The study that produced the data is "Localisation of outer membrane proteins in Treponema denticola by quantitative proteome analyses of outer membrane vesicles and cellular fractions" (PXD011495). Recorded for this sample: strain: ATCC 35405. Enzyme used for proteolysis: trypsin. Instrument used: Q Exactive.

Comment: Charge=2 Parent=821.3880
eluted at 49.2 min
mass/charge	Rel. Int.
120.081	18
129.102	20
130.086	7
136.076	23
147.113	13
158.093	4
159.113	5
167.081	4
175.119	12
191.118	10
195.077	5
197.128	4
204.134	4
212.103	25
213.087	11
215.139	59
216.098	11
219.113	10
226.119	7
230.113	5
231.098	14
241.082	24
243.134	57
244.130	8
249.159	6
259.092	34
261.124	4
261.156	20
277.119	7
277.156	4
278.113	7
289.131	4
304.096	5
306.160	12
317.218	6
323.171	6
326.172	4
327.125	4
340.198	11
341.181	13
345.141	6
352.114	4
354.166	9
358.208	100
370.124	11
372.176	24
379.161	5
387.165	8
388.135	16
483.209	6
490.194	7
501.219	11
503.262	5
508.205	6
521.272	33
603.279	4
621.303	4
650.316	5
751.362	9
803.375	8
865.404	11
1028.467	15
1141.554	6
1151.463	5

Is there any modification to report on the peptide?
No modification to report.

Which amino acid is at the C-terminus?
Lysine, symbol K.

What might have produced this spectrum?
1. IEEELYNTEYPNK (confident)

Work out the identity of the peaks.
y(3) (358.208) | a(2) (215.139) | b(2) (243.134) | EE internal (259.092) | y(4) (521.272) | PN internal (212.103) | b(3) (372.176) | EE-18 internal (241.082) | Imm-Y (136.076) | y(1)-18 (129.102) | y(2) (261.156) | EEE internal (388.135) | y(8) (1028.467) | TE internal (231.098) | y(3)-17 (341.181) | y(1) (147.113) | y(7) (865.404) | EEE-18 internal (370.124) | b(4) (501.219) | TE-18 internal (213.087) | NT internal (216.098) | y(3)-18 (340.198) | y(6) (751.362) | b(3)-18 (354.166) | y(2)-17 (244.130) | YN internal (278.113) | y(1)-17 (130.086) | y(9) (1141.554) | NTE internal (345.141) | b(4)-18 (483.209) | YNTE internal (508.205) | LY-28 internal (249.159) | y(5) (650.316) | y(4)-18 (503.262) | YNT internal (379.161) | LY internal (277.156) | YP internal (261.124)